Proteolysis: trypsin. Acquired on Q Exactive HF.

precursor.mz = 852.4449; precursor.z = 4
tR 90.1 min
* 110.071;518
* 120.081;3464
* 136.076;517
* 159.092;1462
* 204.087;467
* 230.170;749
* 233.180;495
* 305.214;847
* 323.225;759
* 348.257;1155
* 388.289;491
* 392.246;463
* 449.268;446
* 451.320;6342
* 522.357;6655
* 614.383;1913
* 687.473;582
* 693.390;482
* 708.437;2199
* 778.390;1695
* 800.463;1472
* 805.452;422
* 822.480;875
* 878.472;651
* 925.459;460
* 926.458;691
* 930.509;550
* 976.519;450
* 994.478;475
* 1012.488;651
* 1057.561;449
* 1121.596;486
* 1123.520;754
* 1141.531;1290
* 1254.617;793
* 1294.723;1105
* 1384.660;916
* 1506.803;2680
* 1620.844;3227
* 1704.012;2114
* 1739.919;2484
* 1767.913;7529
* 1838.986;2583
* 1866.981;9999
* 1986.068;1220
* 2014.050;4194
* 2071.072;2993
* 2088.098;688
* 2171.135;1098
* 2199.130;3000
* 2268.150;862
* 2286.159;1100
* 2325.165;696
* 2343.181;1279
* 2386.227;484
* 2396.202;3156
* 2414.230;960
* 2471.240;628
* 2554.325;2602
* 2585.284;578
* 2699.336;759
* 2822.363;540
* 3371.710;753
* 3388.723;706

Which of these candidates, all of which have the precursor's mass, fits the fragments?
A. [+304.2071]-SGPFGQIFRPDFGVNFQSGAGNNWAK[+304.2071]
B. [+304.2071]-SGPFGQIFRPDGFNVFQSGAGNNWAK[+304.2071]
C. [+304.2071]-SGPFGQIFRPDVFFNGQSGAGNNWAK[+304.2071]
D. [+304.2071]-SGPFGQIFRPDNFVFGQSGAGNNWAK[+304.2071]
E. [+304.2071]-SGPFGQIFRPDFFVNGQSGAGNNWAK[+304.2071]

D, namely [+304.2071]-SGPFGQIFRPDNFVFGQSGAGNNWAK[+304.2071].

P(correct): 99%
Ions assigned:
120.081	immonium F
159.092	immonium W
305.214	whole tag
392.246	b1
449.268	b2
451.320	y1
522.357	y2
693.390	b4
708.437	y3
805.452	y4-NH3
822.480	y4
878.472	b6
976.519	y6-NH3
1121.596	y8
1294.723	b9
1506.803	b11
1620.844	b12
1739.919	a13
1767.913	b13
1838.986	a14
1866.981	b14
1986.068	a15
2014.050	b15
2071.072	b16
2171.135	a17
2199.130	b17
2268.150	b18-H2O
2286.159	b18
2325.165	b19-H2O
2343.181	b19
2386.227	a20
2396.202	b20-H2O
2414.230	b20
2471.240	b21
2585.284	b22
2699.336	b23
Probable second peptide in the scan: [+304.2071]-ENTEFSELELQEWYK[+304.2071] (3+, m/z 851.77): y2 614.383, b4 778.390, y3 800.463, b5 925.459, b6 1012.488, y5 1057.561, b7 1141.531, b8 1254.617